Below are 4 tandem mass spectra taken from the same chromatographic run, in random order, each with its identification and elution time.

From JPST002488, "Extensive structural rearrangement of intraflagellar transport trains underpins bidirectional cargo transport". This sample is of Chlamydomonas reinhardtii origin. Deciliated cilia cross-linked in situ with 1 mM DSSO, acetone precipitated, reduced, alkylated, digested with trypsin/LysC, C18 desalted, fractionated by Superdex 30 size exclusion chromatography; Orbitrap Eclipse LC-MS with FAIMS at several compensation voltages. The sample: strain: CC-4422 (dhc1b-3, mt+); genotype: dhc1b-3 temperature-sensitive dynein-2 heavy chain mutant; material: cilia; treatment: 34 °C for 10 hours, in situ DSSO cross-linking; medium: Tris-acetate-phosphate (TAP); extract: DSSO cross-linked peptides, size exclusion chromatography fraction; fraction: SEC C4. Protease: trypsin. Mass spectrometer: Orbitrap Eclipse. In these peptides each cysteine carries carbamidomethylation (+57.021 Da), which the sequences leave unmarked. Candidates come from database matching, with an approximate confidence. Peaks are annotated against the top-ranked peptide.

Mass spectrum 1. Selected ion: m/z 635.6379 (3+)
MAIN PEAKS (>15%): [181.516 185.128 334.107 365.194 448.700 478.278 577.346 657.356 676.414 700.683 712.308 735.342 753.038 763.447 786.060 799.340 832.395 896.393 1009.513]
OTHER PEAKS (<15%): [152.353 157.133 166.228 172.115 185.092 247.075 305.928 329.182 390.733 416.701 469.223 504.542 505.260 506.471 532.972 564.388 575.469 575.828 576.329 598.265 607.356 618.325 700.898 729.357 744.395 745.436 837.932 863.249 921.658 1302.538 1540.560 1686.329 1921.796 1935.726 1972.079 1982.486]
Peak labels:
- 185.09: internal-PS
- 247.08: internal-MD
- 334.11: internal-SMD
- 365.19: b3
- 416.70: y7-64^2+
- 448.70: y7^2+
- 469.22: y3
- 478.28: b4
- 505.26: b9^2+
- 577.35: b5
- 598.27: y4
- 676.41: b6
- 712.31: y5
- 735.34: y6-64
- 745.44: b7-18
- 763.45: b7
- 799.34: y6
- 832.40: y7-64
- 896.39: y7
- 1009.51: b9
Best hit: NLHIVVSMDPSNEM(ox)FR
Estimated probability: 99%
Retention time: 47.0 min

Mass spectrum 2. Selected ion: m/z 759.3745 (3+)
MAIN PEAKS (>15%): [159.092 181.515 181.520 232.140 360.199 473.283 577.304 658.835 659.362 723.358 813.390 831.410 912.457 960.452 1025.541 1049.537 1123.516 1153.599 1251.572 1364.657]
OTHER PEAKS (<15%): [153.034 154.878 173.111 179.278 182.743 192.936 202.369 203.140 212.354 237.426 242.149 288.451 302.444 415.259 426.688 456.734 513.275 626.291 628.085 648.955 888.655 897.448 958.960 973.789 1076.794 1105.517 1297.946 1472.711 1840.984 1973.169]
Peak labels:
- 159.09: immonium W
- 232.14: y2
- 242.15: internal-LQ
- 360.20: y3
- 456.73: b9^2+
- 473.28: y4
- 513.28: b10^2+
- 577.30: b11^2+
- 626.29: y10^2+
- 658.84: b12^2+
- 659.36: y5
- 723.36: b13^2+
- 813.39: b8
- 831.41: y7
- 912.46: b9
- 958.96: b17^2+
- 960.45: y8
- 1025.54: b10
- 1123.52: y9
- 1153.60: b11
- 1251.57: y10
- 1364.66: y11
Best hit: KAGPGSEWVLQYEGDWIQGR
Estimated probability: 99%
Retention time: 61.6 min

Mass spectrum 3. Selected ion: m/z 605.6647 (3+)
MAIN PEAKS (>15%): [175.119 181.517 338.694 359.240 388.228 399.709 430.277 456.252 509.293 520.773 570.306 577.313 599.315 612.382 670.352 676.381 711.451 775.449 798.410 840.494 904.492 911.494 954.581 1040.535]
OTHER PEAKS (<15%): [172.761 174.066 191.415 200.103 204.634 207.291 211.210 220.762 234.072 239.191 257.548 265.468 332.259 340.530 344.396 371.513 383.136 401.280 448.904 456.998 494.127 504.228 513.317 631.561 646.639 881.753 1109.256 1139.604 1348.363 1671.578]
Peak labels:
- 175.12: y1
- 200.10: internal-AQ
- 338.69: y6^2+
- 359.24: y3
- 388.23: y7^2+
- 399.71: b7^2+
- 430.28: y4
- 456.25: b8^2+
- 509.29: y9^2+
- 513.32: y5-64
- 520.77: b9^2+
- 570.31: b10^2+
- 577.31: y5
- 599.32: b5
- 612.38: y6-64
- 670.35: b6
- 676.38: y6
- 711.45: y7-64
- 775.45: y7
- 798.41: b7
- 840.49: y8-64
- 904.49: y8
- 911.49: b8
- 1040.54: b9
- 1139.60: b10
Best hit: LREAEAQLEVVM(ox)AALR
Estimated probability: 99%
Retention time: 65.1 min

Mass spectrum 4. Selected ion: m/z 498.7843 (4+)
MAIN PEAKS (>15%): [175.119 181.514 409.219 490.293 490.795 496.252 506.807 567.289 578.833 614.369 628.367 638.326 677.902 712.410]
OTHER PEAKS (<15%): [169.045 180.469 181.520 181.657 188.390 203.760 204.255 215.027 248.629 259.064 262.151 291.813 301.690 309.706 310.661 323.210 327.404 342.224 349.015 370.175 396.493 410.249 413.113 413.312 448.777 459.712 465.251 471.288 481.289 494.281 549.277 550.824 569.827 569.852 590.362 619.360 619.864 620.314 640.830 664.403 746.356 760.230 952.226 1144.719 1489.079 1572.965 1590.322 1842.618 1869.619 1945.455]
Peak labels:
- 175.12: y1
- 248.63: y4^2+
- 262.15: y2
- 310.66: y6-18^2+
- 409.22: y3
- 471.29: b9^2+
- 494.28: prec-18^4+
- 496.25: y4
- 506.81: b10^2+
- 549.28: y5-18
- 567.29: y5
- 569.83: b12-18^2+
- 578.83: b12^2+
- 619.36: b13-18^2+
- 619.86: b13-18^2+ 13C
- 620.31: y6-18
- 628.37: b13^2+
- 638.33: y6
- 677.90: b14^2+
Best hit: KVHGVLLGHASGVVAASFSR
Estimated probability: 99%
Retention time: 30.5 min